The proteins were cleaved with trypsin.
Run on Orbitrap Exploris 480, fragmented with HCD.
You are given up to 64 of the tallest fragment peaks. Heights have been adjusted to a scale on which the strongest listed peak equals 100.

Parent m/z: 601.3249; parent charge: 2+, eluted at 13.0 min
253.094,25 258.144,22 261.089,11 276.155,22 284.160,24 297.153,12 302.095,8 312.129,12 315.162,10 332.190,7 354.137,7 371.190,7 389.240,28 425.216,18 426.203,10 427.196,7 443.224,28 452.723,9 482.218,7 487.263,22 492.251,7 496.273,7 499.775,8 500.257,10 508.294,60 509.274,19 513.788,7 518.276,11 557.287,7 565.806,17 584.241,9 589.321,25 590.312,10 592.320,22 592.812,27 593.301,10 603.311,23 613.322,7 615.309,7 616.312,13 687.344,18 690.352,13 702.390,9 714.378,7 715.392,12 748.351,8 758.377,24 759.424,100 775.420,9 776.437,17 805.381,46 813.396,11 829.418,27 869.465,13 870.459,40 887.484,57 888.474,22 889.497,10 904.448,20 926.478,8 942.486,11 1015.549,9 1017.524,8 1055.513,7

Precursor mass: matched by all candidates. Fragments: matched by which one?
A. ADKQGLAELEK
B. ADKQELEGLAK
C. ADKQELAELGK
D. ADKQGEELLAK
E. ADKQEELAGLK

A, that is, ADKQGLAELEK. Match counts for b and y ions: 14 for A, 6 for B, 6 for C, 7 for D and 6 for E.

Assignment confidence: secure, 99%
Peak assignments: 258.144 [y2-H2O+], 276.155 [y2+], 297.153 [b3-H2O+], 315.162 [b3+], 371.190 [GLAE internal], 389.240 [y3+], 425.216 [b4-H2O+], 426.203 [b4-NH3+], 443.224 [b4+], 499.775 [y9-NH3++], 508.294 [y9++], 518.276 [y4+], 557.287 [y10-NH3++], 565.806 [y10++], 589.321 [y5+], 592.320 [precursor-H2O++], 592.812 [precursor-NH3++], 613.322 [b6+], 702.390 [y6+], 759.424 [y7+], 813.396 [b8+], 869.465 [y8-H2O+], 870.459 [y8-NH3+], 887.484 [y8+], 926.478 [b9+]